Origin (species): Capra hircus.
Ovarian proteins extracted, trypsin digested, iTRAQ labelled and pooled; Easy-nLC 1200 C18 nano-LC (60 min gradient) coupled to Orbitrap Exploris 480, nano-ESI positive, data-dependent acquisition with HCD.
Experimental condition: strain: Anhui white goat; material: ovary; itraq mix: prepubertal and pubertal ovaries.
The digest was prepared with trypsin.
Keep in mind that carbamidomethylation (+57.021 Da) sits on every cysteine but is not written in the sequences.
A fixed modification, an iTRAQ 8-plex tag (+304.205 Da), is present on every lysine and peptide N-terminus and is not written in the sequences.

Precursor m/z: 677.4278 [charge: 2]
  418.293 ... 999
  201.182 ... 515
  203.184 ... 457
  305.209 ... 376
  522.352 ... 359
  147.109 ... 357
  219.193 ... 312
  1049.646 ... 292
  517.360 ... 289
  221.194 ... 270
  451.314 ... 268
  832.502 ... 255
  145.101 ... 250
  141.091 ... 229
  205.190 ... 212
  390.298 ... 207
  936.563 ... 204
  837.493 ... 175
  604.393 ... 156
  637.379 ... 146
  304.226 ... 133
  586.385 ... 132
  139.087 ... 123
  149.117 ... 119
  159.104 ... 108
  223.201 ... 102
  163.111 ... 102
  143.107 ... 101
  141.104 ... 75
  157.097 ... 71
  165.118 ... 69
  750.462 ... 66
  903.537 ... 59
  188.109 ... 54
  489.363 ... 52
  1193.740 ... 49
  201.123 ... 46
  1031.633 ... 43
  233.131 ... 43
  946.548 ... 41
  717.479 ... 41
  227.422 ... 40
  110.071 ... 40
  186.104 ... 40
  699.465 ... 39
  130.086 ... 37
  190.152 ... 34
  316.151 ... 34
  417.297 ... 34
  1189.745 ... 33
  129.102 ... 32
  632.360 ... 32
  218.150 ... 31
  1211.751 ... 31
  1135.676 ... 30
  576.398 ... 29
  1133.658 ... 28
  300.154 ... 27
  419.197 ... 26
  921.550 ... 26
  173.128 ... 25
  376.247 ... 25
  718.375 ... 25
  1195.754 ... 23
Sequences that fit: {"IVSLDAK": "very high"}
Mods: only the fixed ones; Formula: C47[13C]14H108N14[15N]2O17; Monoisotopic mass: 1352.8489 Da; Precursor mass error: -5.8 ppm; Intensity explained: 46%; Bond coverage: 6 of 6; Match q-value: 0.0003; Protein: Bifunctional glutamate/proline--tRNA ligase (EPRS1, A0A452FIH7); Organism: Capra hircus; Stretches of unproven order: none
Identified fragments: int SL-CO (173.128), int SL (201.123), int LDA (300.154), intact tag (305.209), int SLD (316.151), a_1+ (390.298), b_1+ (418.293), y_1+ (451.314), a_2+ (489.363), b_2+ (517.360), y_2+ (522.352), a_3+ (576.398), b_3-H2O+ (586.385), b_3+ (604.393), y_3+ (637.379), b_4-H2O+ (699.465), b_4+ (717.479), y_4+ (750.462), b_5+ (832.502), y_5+ (837.493), b_6+ (903.537), y_6+ (936.563)